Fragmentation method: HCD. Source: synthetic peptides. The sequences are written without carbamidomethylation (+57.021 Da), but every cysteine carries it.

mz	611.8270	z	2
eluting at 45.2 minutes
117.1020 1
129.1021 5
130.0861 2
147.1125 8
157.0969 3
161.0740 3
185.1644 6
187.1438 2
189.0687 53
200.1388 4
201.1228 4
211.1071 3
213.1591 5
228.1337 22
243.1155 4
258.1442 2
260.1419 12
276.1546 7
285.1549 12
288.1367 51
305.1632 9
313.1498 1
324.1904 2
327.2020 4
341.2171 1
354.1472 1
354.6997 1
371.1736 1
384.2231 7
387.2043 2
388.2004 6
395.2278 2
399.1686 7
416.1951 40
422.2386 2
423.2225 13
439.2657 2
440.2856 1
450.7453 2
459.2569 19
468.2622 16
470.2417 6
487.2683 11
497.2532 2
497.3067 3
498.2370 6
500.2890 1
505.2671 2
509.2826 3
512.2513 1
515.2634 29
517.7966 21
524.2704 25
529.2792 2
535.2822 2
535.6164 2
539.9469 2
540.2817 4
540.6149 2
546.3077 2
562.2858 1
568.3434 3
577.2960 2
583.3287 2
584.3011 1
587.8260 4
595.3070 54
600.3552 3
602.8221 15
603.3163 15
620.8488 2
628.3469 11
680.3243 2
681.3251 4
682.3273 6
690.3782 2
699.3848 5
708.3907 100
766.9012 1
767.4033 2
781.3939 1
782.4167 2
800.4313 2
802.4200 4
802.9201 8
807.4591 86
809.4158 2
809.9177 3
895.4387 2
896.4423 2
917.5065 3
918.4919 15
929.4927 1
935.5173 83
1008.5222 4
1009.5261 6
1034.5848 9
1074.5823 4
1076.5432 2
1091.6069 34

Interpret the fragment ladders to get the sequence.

Precursor (2+) at m/z 611.8270: neutral mass 1221.639 Da.

With water plus a proton (19.018) as the starting point, the y ladder from the C-terminus reads:
y1 147.1125: +128.0947 = K
y2 276.1546: +129.0421 = E
y3 423.2225: +147.0679 = F
y4 524.2704: +101.0479 = T
y5 595.3070: +71.0366 = A
y6 708.3907: +113.0837 = L/I
y7 807.4591: +99.0684 = V
y8 935.5173: +128.0582 = Q
y9 1034.5848: +99.0675 = V
y10 1091.6069: +57.0221 = G
Whole peptide (MH+) minus the last y ion: 131.04 = M

b ions, from the N-terminus, starting at a proton (1.007):
b2 189.0687: +188.0614 = possibly G + M, or S + T
b3 288.1367: +99.0680 = V
b4 416.1951: +128.0584 = Q
b5 515.2634: +99.0683 = V
b6 628.3469: +113.0835 = L/I
b7 699.3848: +71.0379 = A
b8 800.4313: +101.0465 = T
b10 1076.5432: +276.1119 = possibly E + F
From the final b ion to the full peptide (MH+, water subtracted): 128.09 = K

Match = MGVQVLATFEK, mass (calc.) = 1221.643 Da. Telling L from I takes more than these masses.

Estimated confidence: near certain, 99%
Fragment assignments:
129.1021 y1-H2O
130.0861 y1-NH3
147.1125 y1
157.0969 int(GV)
161.0740 a2
185.1644 int(VL-CO)
189.0687 b2
200.1388 int(VQ-CO)
213.1591 int(VL)
228.1337 int(VQ)
258.1442 y2-H2O
260.1419 a3
276.1546 y2
285.1549 int(GVQ)
288.1367 b3
327.2020 int(VQV)
341.2171 int(QVL)
354.6997 y6(2+)
384.2231 int(GVQV)
388.2004 a4
395.2278 y7-H2O(2+)
399.1686 b4-NH3
416.1951 b4
423.2225 y3
440.2856 int(VQVL)
459.2569 y8-H2O(2+)
468.2622 y8(2+)
487.2683 a5
497.2532 b5-H2O
498.2370 b5-NH3
509.2826 y9-NH3(2+)
515.2634 b5
517.7966 y9(2+)
524.2704 y4
546.3077 y10(2+)
577.2960 y5-H2O
595.3070 y5
600.3552 a6
602.8221 precursor-H2O(2+)
603.3163 precursor-NH3(2+)
628.3469 b6
690.3782 y6-H2O
699.3848 b7
708.3907 y6
782.4167 b8-H2O
800.4313 b8
807.4591 y7
917.5065 y8-H2O
918.4919 y8-NH3
929.4927 b9-H2O
935.5173 y8
1034.5848 y9
1074.5823 y10-NH3
1076.5432 b10
1091.6069 y10